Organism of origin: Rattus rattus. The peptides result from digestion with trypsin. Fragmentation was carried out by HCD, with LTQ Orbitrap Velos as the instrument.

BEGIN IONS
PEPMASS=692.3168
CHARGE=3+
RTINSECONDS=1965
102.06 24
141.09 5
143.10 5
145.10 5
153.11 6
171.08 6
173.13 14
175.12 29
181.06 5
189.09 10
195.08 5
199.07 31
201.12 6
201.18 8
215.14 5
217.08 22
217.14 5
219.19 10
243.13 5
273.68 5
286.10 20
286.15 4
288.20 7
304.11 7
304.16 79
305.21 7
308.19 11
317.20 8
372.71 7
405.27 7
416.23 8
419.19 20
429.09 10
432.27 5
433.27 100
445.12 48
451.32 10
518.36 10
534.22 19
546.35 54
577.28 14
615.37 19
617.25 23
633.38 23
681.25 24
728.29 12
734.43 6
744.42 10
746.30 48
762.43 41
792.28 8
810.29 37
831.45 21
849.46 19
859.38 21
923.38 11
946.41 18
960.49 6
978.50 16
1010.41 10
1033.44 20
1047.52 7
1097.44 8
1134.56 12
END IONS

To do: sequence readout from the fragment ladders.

Neutral precursor mass: 2073.929 Da, from m/z 692.3168 at charge 3+.

Series: y; read from: C-terminus; start: water plus a proton (19.018):
y1 175.12: +156.10 = R
y2 304.16: +129.04 = E
y3 419.19: +115.03 = D
y4 534.22: +115.03 = D
y5 681.25: +147.03 = M(+15.99)
y6 810.29: +129.04 = E
y7 923.38: +113.09 = L/I
y8 1010.41: +87.03 = S
y9 1097.44: +87.03 = S
MH+ - last y ion: 977.50 = an unread stretch

b ions: N-terminus first, starting mass one proton (1.007):
b1 433.27: +432.26 = Q with the terminal +304.21
b2 546.35: +113.08 = L/I
b3 633.38: +87.03 = S
b4 762.43: +129.05 = E
b5 849.46: +87.03 = S
b6 978.50: +129.04 = E

Result: [+304.2054]-QLSESESSLEM[+15.9949]DDER, 2073.932 Da (calculated). These steps cannot tell L from I.

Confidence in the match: 99%
Peak assignments: 175.12 is y1+, 304.16 is y2+, 419.19 is y3+, 534.22 is y4+, 681.25 is y5+, 810.29 is y6+, 923.38 is y7+, 1010.41 is y8+, 1097.44 is y9+, 433.27 is b1+, 546.35 is b2+, 633.38 is b3+, 762.43 is b4+, 849.46 is b5+, 978.50 is b6+, 286.15 is y2-H2O+, 617.25 is y5-CH4SO+, 746.30 is y6-CH4SO+, 792.28 is y6-H2O+, 859.38 is y7-CH4SO+, 946.41 is y8-CH4SO+, 1033.44 is y9-CH4SO+, 615.37 is b3-H2O+, 744.42 is b4-H2O+, 831.45 is b5-H2O+, 960.49 is b6-H2O+, 1047.52 is b7-H2O+, 1134.56 is b8-H2O+, 405.27 is a1+, 518.36 is a2+, 734.43 is a4+, 173.13 is int(LS-CO), 189.09 is int(SE-CO), 199.07 is int(SE-H2O), 201.12 is int(LS), 215.14 is int(LE-CO), 217.08 is int(SE), 243.13 is int(LE), 286.10 is int(SES-H2O), 304.11 is int(SES), 102.06 is Imm-E, 305.21 is intact tag